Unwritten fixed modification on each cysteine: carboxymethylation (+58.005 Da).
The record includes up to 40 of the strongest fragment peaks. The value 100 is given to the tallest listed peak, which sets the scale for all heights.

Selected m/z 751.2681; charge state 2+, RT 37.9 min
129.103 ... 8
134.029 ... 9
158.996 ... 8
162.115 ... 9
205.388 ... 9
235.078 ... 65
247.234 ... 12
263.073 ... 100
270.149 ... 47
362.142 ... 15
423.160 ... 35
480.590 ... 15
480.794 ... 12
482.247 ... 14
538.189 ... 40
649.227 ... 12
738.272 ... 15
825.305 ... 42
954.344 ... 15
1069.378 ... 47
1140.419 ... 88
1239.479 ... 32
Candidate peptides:
  TCVADESAEN(+0.98)CDK: 0.99
PTMs: deamidation on N10; Chemical formula: C56H88N14O30S2; Precursor error: -1.0 ppm; Protein match: Albumin (ALB, P02768); Taxon: Homo sapiens; Precursor neutral mass: 1500.522 Da
Fragment assignments: 423.160 [y3 +CDK], 538.189 [y4 +N(+0.98)], 738.272 [y6 +AE], 825.305 [y7 +S], 954.344 [y8 +E], 1069.378 [y9 +D], 1140.419 [y10 +A], 1239.479 [y11 +V], 263.073 [b2 +TC], 362.142 [b3 +V], 129.103 [y1-18], 649.227 [y5-18], 235.078 [a2]

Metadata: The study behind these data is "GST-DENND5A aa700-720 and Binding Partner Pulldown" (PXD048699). Taxonomy: Rattus norvegicus. Protein digestion was performed with trypsin. The mass spectrometer used for acquisition was Orbitrap Fusion.